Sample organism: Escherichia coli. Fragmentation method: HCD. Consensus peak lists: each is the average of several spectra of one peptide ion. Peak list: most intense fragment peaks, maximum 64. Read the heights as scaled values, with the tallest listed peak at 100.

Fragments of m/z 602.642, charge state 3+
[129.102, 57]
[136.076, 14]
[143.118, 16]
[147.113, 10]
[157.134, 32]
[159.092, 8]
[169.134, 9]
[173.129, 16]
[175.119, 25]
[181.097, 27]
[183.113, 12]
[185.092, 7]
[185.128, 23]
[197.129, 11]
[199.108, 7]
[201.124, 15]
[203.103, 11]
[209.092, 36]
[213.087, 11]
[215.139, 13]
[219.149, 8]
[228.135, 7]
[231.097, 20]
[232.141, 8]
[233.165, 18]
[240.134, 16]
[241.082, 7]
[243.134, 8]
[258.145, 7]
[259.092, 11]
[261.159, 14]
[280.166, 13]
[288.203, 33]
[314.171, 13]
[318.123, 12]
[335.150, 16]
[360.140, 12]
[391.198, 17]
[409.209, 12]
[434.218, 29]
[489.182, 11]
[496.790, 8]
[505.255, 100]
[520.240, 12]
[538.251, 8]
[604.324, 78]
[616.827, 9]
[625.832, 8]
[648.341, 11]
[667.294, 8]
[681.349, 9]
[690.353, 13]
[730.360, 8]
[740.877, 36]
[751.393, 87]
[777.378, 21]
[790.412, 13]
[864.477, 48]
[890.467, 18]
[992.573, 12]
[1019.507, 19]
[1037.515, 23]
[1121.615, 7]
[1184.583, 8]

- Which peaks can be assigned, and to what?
  175.12 → y1
335.15 → y2
434.22 → y3
505.26 → y4
604.32 → y5
751.39 → y6
864.48 → y7
992.57 → y8
496.79 → y8++
1121.62 → y9
625.83 → y10++
690.35 → y11++
740.88 → y12++
790.41 → y13++
318.12 → y2-NH3
616.83 → y10-H2O++
681.35 → y11-H2O++
209.09 → b2-H2O
409.21 → b4-H2O
538.25 → b5-H2O
667.29 → b6-H2O
1037.52 → b9-H2O
1184.58 → b10-H2O
199.11 → a2
169.13 → internal PV-CO
173.13 → internal VT-CO
183.11 → internal VT-H2O
197.13 → internal PV
201.12 → internal VT
203.10 → internal TE-CO
213.09 → internal TE-H2O
231.10 → internal TE
233.17 → internal LF-CO
240.13 → internal EK-H2O
241.08 → internal EE-H2O
258.15 → internal EK
259.09 → internal EE
261.16 → internal LF
360.14 → internal TEE
489.18 → internal TEEE

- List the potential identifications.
  EPVTEEEKLFVAVC[Carbamidomethyl]R
Posterior probability: 0.99